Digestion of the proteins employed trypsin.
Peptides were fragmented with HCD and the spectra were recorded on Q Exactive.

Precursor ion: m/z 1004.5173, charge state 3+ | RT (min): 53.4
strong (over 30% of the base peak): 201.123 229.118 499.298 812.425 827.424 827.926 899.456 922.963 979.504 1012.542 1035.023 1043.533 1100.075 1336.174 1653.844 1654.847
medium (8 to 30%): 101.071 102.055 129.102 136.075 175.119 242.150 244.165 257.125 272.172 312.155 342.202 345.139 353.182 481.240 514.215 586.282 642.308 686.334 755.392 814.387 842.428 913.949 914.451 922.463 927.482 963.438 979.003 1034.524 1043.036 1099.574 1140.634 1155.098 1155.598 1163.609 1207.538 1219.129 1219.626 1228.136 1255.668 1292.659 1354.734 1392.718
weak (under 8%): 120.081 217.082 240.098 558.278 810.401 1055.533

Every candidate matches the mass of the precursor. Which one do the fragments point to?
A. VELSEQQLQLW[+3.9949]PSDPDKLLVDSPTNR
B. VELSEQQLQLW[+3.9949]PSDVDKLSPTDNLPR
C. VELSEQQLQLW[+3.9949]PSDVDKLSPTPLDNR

Answer: B, VELSEQQLQLW[+3.9949]PSDVDKLSPTDNLPR.

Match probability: 90%
Explained peaks:
101.071,Q immonium
102.055,E immonium
175.119,y1
201.123,a2
217.082,int(SE)
229.118,b2
242.150,int(QL)
257.125,int(QQ)
272.172,y2
342.202,b3
345.139,int(SEQ)
499.298,y4
514.215,int(PSDVD)
558.278,b5
642.308,int(PSDVDK)
686.334,b6
812.425,y7
814.387,b7
827.424,y15 2+
827.926,y15 2+ M+1
899.456,y8
913.949,y16-NH3 2+
914.451,y16-NH3 2+ M+1
922.463,y16 2+
922.963,y16 2+ M+1
927.482,b8
979.003,y17 2+
979.504,y17 2+ M+1
1012.542,y9
1034.524,y18-NH3 2+
1035.023,y18-NH3 2+ M+1
1043.036,y18 2+
1043.533,y18 2+ M+1
1055.533,b9
1099.574,y19 2+
1100.075,y19 2+ M+1
1140.634,y10
1155.098,y20-NH3 2+
1155.598,y20-NH3 2+ M+1
1163.609,y20 2+
1219.129,y21-NH3 2+
1219.626,y21-NH3 2+ M+1
1255.668,y11
1354.734,y12
1653.844,y15
1654.847,y15 M+1